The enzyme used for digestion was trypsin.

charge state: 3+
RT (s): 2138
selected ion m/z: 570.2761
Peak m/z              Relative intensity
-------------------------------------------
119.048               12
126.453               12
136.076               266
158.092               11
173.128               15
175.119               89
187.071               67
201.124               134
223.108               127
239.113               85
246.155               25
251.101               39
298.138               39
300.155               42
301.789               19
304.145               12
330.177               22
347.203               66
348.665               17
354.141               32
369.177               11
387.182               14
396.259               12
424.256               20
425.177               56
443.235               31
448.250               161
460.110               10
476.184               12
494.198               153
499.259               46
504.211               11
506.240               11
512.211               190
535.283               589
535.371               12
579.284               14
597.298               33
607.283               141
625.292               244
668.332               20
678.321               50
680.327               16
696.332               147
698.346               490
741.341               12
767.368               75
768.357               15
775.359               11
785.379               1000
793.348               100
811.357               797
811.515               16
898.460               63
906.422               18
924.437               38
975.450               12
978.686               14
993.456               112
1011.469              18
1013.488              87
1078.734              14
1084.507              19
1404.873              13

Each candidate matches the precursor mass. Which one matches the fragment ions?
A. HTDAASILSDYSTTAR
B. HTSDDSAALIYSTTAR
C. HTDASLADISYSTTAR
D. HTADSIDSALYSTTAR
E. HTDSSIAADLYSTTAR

Choice C, HTDASLADISYSTTAR. Count the b and y ions that match: 14 for A, 9 for B, 20 for C, 13 for D and 11 for E.

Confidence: high, 99%
Assignments:
Imm-Y	136.08
y1-NH3	158.09
SL-CO internal	173.13
y1	175.12
DA internal	187.07
SL internal	201.12
SY-CO internal	223.11
b2	239.11
y2	246.16
SY internal	251.10
LAD internal	300.16
b6-H2O++	304.15
y3-NH3	330.18
y3	347.20
b7++	348.67
b3	354.14
b4	425.18
y4	448.25
b5-H2O	494.20
b10++	506.24
b5	512.21
y5	535.28
a6	597.30
b6-H2O	607.28
b6	625.29
a7	668.33
b7-H2O	678.32
y6-H2O	680.33
b7	696.33
y6	698.35
y7-H2O	767.37
y7-NH3	768.36
y7	785.38
b8-H2O	793.35
b8	811.36
y8	898.46
b9-H2O	906.42
b9	924.44
b10-H2O	993.46
b10	1011.47
y9	1013.49